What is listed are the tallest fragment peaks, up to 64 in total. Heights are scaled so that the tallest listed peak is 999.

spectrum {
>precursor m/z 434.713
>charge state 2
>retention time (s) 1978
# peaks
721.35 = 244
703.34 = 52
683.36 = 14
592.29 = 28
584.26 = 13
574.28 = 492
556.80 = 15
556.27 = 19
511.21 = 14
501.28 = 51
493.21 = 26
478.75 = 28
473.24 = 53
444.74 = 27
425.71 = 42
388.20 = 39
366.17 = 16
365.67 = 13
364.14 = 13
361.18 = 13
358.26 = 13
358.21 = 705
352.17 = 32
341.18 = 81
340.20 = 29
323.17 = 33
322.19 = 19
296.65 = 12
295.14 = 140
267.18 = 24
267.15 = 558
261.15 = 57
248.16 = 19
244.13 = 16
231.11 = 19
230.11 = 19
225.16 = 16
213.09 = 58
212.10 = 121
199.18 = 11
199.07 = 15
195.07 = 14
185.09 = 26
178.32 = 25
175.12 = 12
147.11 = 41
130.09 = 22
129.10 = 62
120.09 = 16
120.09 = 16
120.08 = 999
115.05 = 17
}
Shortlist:
  FFTDPNK (prob. 99%)
Mods: none
Calculated mass: 867.4127 Da
Backbone bonds with an ion: 6 of 6
Neutral mass: 867.411 Da
Marked peaks:
mz,ion
120.08,immonium F
358.21,y(3)
267.15,a(2)
574.28,y(5)
721.35,y(6)
295.14,b(2)
212.10,internal-PN
341.18,y(3)-NH3
129.10,y(1)-H2O
213.09,internal-DP
261.15,y(2)
473.24,y(4)
703.34,y(6)-H2O
425.71,p-H2O 2+
147.11,y(1)
352.17,y(6)-H2O 2+
340.20,y(3)-H2O
185.09,internal-DP-CO
493.21,b(4)-H2O
130.09,y(1)-NH3
556.27,y(5)-H2O
244.13,y(2)-NH3
511.21,b(4)
361.18,y(6) 2+

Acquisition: Organisms in this study: Yarrowia lipolytica and Rhodotorula toruloides. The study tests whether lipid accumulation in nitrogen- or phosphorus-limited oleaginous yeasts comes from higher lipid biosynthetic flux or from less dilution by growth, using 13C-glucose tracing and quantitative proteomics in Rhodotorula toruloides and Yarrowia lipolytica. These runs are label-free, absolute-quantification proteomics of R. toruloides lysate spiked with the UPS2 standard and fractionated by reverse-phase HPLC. Sample conditions: strain: IFO0880; material: cells; method: label-free data-dependent acquisition, Orbitrap Fusion Lumos. Digestion: trypsin. Fragment ions were generated by HCD.